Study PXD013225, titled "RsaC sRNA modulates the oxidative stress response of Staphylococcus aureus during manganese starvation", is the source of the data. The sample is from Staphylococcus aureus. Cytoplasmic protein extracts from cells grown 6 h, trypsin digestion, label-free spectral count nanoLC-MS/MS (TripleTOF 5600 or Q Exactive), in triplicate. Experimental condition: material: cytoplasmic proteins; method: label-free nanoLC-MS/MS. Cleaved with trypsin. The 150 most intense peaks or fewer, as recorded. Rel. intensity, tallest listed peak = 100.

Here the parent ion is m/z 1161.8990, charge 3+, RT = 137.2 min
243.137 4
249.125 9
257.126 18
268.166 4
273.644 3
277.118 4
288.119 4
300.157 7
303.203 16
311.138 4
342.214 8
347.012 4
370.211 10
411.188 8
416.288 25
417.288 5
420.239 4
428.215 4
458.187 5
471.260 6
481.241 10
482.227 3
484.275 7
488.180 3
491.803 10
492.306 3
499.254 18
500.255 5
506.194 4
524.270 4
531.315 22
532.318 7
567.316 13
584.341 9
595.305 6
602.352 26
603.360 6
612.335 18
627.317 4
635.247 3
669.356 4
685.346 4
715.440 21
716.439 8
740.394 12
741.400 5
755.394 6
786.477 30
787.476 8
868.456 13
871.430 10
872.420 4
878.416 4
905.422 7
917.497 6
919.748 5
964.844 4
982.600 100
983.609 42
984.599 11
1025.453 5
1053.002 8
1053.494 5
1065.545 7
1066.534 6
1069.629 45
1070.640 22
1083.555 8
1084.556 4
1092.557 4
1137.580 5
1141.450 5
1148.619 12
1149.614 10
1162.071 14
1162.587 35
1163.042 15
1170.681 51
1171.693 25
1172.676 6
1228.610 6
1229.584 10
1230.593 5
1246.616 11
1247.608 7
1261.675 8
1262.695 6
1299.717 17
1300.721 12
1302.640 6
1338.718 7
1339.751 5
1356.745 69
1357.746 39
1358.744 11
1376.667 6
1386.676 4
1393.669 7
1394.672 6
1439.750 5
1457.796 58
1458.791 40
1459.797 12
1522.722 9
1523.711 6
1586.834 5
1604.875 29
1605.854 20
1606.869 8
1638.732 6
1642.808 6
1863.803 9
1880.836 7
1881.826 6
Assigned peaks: 303.203 (y(3) +GVK), 416.288 (y(4) +L), 531.315 (y(5) +D), 602.352 (y(6) +A), 715.440 (y(7) +L), 786.477 (y(8) +A), 982.600 (y(10) +PV), 491.803 (y(10)++), 1069.629 (y(11) +S), 1170.681 (y(12) +T), 1299.717 (y(13) +E), 1356.745 (y(14) +G), 1457.796 (y(15) +T), 1604.875 (y(16) +F), 1642.808 (y(32)++), 257.126 (b(3) +AQG), 370.211 (b(4) +L), 499.254 (b(5) +E), 612.335 (b(6) +I), 669.356 (b(7) +G), 740.394 (b(8) +A), 868.456 (b(9) +Q), 1083.555 (b(11) +NT), 1246.616 (b(12) +Y), 1393.669 (b(13) +F), 1522.722 (b(14) +E), 584.341 (y(6)-H2O), 1338.718 (y(14)-H2O), 1586.834 (y(16)-H2O), 481.241 (b(5)-H2O), 482.227 (b(5)-NH3), 595.305 (b(6)-NH3), 1065.545 (b(11)-H2O), 1066.534 (b(11)-NH3), 1228.610 (b(12)-H2O), 1229.584 (b(12)-NH3), 1376.667 (b(13)-NH3), 342.214 (a(4)), 471.260 (a(5)), 243.137 (internal-LE), 249.125 (internal-FT), 268.166 (internal-PVA), 277.118 (internal-FE), 288.119 (internal-TGE), 300.157 (internal-GLE), 311.138 (internal-YF), 428.215 (internal-QGLE), 506.194 (internal-FEDN), 567.316 (internal-PVALAD), 417.288 (y(4) iso1), 492.306 (y(10)++ iso1), 500.255 (b(5) iso1), 532.318 (y(5) iso1), 603.360 (y(6) iso1), 716.439 (y(7) iso1), 741.400 (b(8) iso1), 787.476 (y(8) iso1), 983.609 (y(10) iso1), 1070.640 (y(11) iso1), 1084.556 (b(11) iso1), 1171.693 (y(12) iso1), 1230.593 (b(12)-NH3 iso1), 1300.721 (y(13) iso1), 1357.746 (y(14) iso1), 1358.744 (y(14) iso2), 1394.672 (b(13) iso1), 1458.791 (y(15) iso1), 1459.797 (y(15) iso2)
Rank 1: AQGLEIGAQNTYFEDNGAFTGETSPVALADLGVK, probability 99%
Mods: none
Molecular formula: C153H235N39O54
Error: -2.6 ppm
Order taken from the database: A1-Q2, N10-T11, D15-A18, P25-V26, G32-K34